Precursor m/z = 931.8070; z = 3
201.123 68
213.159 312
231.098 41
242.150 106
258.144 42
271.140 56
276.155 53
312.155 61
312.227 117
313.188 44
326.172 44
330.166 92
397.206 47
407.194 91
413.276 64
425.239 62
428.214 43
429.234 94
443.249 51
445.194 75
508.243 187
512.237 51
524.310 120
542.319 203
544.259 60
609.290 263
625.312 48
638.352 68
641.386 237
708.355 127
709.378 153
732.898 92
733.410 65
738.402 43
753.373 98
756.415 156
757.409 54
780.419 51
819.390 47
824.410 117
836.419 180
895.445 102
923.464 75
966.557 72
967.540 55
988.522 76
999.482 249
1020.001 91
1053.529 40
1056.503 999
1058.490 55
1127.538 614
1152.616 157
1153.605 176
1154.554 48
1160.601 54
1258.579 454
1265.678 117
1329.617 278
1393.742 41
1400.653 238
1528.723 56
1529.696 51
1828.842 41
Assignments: y2 at 276.155 | y3 at 407.194 | y4 at 508.243 | y5 at 609.290 | y6 at 708.355 | y7 at 836.419 | y8 at 999.482 | y9 at 1056.503 | y10 at 1127.538 | y11 at 1258.579 | y12 at 1329.617 | y13 at 1400.653 | y14 at 1528.723 | b2 at 213.159 | b3 at 312.227 | b4 at 413.276 | b5 at 542.319 | b6 at 641.386 | b7 at 756.415 | b9 at 966.557 | b11 at 1152.616 | y2-H2O at 258.144 | y7-NH3 at 819.390 | b5-H2O at 524.310 | b7-H2O at 738.402 | int. VT at 201.123 | int. TE at 231.098 | int. LQ at 242.150 | int. QAA at 271.140 | int. VDP at 312.155 | int. ALQ at 313.188 | int. DPI at 326.172 | int. VTE at 330.166 | int. PIN[Deamidated]A at 397.206 | int. VDPI at 425.239 | int. N[Deamidated]ALQ at 428.214 | int. VTEV at 429.234 | int. IVTE at 443.249 | int. TEVD at 445.194 | int. PIN[Deamidated]ALQ at 638.352
Assignment: VIVTEVDPIN[Deamidated]ALQAAMAGYQVTTMEK
Certainty: 90%
Modifications: deamidation on N10
Calculated mass: 2792.3976 Da
Cleavages seen: 21 of 25
Precursor neutral mass: 2792.399 Da
Residues the ladder does not order: V1-I2, P8-I9, N10-A11, E25-K26

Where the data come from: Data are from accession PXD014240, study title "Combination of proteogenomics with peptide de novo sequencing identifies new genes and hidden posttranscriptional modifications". The sample originates from Sordaria macrospora. Recorded for this sample: strain: R19027 (wild type); genotype: wild type; genome: PRJNA391581; material: mycelium; time: 7 days; medium: BMM liquid medium; method: trypsin digestion, pH 8. Protease used: trypsin.